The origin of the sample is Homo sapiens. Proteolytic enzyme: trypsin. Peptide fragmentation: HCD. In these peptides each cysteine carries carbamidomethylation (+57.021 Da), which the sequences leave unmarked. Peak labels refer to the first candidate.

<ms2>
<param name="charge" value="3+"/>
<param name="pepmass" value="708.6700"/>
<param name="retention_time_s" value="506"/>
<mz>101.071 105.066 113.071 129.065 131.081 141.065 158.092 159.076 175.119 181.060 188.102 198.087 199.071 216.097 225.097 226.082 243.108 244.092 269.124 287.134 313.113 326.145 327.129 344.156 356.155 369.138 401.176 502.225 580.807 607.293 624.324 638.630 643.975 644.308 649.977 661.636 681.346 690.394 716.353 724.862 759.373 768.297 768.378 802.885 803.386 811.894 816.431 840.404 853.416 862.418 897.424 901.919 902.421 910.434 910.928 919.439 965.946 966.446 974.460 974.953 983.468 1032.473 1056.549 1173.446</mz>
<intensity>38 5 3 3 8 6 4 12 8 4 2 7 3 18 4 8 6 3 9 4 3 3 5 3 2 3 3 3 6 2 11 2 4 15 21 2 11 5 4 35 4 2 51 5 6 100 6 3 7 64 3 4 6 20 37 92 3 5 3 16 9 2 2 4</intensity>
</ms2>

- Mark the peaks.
  y1 +R = 175.119, y7 = 816.431, y10^2 +STR = 580.807, y11^2 +S = 624.324, y12^2 +N = 681.346, y13^2 +S = 724.862, y14^2 +S = 768.378, y15^2 +S = 811.894, y16^2 +T = 862.418, y17^2 +N = 919.439, y18^2 +Q = 983.468, b2 +AS = 159.076, b3 +Q = 287.134, b4 +N = 401.176, b5 +T = 502.225, y1-17 = 158.092, y9-17 = 1056.549, y13-17^2 = 716.353, y14-18^2 = 759.373, y15-18^2 = 802.885, y15-17^2 = 803.386, y16-18^2 = 853.416, y17-18^2 = 910.434, y17-17^2 = 910.928, y18-18^2 = 974.460, y18-17^2 = 974.953, b2-18 = 141.065, b3-18 = 269.124, b19-18^2 = 966.446, a2 = 131.081, int. SQ-28 = 188.102, int. SQ-18 = 198.087, int. SQ = 216.097, int. QN = 243.108, int. QNT-18 = 326.145, int. QNT = 344.156, Imm-Q = 101.071

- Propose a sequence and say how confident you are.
  ASQNTSSSNSSTRGTQNQLR (99%)